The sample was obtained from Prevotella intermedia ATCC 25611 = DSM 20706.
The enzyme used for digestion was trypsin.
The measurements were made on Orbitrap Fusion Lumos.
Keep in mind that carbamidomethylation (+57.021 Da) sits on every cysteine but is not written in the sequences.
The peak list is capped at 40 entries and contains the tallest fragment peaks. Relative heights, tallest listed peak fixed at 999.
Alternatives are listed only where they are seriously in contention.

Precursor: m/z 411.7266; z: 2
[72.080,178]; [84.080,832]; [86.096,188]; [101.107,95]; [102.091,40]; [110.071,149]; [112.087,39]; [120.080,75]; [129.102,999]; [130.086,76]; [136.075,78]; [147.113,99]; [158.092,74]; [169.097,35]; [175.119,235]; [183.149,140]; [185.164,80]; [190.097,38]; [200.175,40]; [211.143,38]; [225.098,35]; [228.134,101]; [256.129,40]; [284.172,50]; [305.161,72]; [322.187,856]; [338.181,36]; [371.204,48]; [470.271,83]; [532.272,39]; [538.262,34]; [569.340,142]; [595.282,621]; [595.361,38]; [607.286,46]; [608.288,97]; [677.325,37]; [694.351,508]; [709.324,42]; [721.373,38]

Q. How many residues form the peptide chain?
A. Number of residues: 7.

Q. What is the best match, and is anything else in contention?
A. KVGTDFR
Reliability: 99%
Competing matches: n/a

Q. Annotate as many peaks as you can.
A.
322.187	y2
84.080	K-NH3 immonium
595.282	y5
694.351	y6
175.119	y1
72.080	V immonium
101.107	a1
120.080	F immonium
158.092	y1-NH3
305.161	y2-NH3
200.175	a2
112.087	R-NH3 immonium
211.143	b2-NH3
677.325	y6-NH3
538.262	y4

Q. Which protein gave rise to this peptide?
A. M3 family peptidase (D2S45_04730, A0A424Z924), residues 673 to 679 (shared; other genes: 12).

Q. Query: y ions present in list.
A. y1, y2, y4, y5 and y6.

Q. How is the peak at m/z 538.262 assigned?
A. m/z 538.262 represents y4, namely the last 4 residues (TDFR), charge 1+.

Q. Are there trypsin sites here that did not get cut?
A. 1 missed: after K1.